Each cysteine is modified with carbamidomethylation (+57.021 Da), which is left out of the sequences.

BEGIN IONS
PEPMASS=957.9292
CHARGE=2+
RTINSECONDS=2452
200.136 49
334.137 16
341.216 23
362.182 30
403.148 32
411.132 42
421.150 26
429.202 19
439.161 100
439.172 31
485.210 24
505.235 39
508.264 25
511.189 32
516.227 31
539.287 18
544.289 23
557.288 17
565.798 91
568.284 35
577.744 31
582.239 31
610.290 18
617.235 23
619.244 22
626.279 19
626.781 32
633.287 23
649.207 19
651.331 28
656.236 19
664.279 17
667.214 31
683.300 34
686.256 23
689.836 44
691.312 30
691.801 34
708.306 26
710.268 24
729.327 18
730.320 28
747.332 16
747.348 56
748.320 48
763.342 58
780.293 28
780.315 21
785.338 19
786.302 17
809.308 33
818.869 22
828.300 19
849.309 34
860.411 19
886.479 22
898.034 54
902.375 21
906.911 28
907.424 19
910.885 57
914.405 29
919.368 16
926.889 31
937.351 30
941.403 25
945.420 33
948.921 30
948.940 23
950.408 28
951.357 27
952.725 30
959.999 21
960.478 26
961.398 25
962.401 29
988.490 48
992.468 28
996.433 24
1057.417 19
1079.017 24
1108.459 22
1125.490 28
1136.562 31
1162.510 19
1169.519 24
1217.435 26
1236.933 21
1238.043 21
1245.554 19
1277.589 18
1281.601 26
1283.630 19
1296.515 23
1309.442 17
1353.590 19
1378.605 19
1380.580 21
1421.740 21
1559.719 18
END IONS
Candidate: IEDDGSYFQINQDGGTR
Estimated confidence: 90%
Modified residues: none | Formula: C80H119N23O32 | Precursor error: +2.5 ppm | Bond coverage: 7 of 16 | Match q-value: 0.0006 | Protein's organism: Homo sapiens | Precursor neutral mass: 1913.844 Da
Interpreted peaks: 505.24 = y5, 568.28 = y10^2, 617.24 = b6, 633.29 = y6, 729.33 = y7-18, 730.32 = y7-17, 747.33 = y7, 780.32 = b7, 860.41 = y8, 948.92 = prec-18^2, 988.49 = y9, 1281.60 = y11-17

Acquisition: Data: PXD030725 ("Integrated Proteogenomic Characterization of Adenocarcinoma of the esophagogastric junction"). Taxon: Homo sapiens. The peptides come from proteins digested with trypsin. Mass spectrometer used: autoflex.